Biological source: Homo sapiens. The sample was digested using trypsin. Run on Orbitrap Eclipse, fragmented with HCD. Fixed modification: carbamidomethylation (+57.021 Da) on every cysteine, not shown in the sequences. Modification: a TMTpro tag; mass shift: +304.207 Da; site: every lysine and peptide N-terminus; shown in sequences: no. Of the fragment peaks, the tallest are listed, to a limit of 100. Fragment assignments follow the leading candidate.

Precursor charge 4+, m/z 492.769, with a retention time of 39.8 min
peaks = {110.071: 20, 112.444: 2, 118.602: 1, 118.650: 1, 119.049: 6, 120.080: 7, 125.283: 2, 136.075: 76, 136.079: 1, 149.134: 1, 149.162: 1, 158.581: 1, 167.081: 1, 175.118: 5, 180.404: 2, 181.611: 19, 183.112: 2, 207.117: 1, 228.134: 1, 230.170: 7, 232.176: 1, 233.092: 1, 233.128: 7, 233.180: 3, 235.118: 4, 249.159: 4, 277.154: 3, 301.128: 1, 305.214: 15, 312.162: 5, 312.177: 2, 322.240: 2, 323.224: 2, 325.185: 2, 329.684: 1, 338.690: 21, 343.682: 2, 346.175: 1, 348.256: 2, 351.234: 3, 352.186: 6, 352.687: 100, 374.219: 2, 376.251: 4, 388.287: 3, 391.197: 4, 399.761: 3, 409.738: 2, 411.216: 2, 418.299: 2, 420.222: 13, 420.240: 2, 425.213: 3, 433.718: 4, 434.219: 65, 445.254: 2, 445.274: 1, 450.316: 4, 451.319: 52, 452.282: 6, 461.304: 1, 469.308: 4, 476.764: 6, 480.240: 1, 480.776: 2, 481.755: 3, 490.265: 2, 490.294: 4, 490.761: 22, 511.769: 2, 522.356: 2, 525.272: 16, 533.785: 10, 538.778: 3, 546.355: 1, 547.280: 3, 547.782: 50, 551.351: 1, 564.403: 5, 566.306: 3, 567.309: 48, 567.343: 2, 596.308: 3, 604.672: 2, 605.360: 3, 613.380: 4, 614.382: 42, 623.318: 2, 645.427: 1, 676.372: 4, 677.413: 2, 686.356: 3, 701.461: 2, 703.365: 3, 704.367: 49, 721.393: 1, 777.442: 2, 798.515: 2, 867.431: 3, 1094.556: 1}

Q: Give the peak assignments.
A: 110.071 immonium H, 120.080 immonium F, 136.075 immonium Y, 228.134 LN internal, 249.159 YL-CO internal, 277.154 YL internal, 301.128 HY internal, 305.214 tag ion, 325.185 LNP internal, 343.682 b3-H2O++, 352.687 b3++, 391.197 YLN internal, 425.213 b4-H2O++, 434.219 b4++, 451.319 y1+, 452.282 b1+, 481.755 b5-H2O++, 490.761 b5++, 538.778 b6-H2O++, 547.782 b6++, 567.309 b2+, 596.308 b7++, 614.382 y2+, 676.372 a3+, 686.356 b3-H2O+, 704.367 b3+, 777.442 y3+, 867.431 b4+, 1094.556 b6+

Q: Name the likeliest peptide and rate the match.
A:
1. FDHYLNPYYK, 0.99

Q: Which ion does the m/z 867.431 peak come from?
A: The peak at m/z 867.431 is the ion b4+, which here means the first 4 residues (FDHY), charge 1+.

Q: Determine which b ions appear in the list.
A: b1, b2, b3, b4, b5, b6 and b7.

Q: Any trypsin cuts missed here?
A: There are none.